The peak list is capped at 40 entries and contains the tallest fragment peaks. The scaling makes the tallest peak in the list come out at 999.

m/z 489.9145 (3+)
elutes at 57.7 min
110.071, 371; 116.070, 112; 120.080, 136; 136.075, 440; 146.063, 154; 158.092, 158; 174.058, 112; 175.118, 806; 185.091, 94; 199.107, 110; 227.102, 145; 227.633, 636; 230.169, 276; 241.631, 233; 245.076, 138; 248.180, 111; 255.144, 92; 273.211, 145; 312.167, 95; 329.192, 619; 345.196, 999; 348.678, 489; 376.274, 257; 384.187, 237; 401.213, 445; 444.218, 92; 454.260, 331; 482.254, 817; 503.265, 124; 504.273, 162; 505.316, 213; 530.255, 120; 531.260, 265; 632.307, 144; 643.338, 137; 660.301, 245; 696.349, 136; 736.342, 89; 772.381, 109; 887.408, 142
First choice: [TMT6plex]-DHVDELEPER
Chance of being right: 0.99
Modifications: a TMT 6/10/11-plex tag on the N-terminus
Chemical formula: C59[13C]4H99N16[15N]O23
Explained intensity: 59%
Bonds covered: 8 of 9
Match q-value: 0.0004
Protein: Pericentrin (PCNT, O95613)
Organism: Homo sapiens
Order not fixed by the main ion series: P8-E9
Interpreted peaks: [(110.071, "imm. H"), (158.092, "y1-NH3"), (175.118, "y1"), (199.107, "int EP-CO"), (227.102, "int EP"), (230.169, "whole tag"), (241.631, "b2++"), (245.076, "int DE"), (345.196, "b1"), (348.678, "b4++"), (384.187, "y3-NH3"), (401.213, "y3"), (454.260, "a2"), (482.254, "b2"), (530.255, "y4"), (643.338, "y5"), (696.349, "b4"), (772.381, "y6"), (887.408, "y7")]

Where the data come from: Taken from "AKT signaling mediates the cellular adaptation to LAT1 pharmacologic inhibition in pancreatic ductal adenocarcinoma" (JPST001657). The sample was sourced from Homo sapiens. Sample details: strain: MIA PaCa-2; material: cells. The peptides result from digestion with trypsin. What were the spectra measured on? Q Exactive.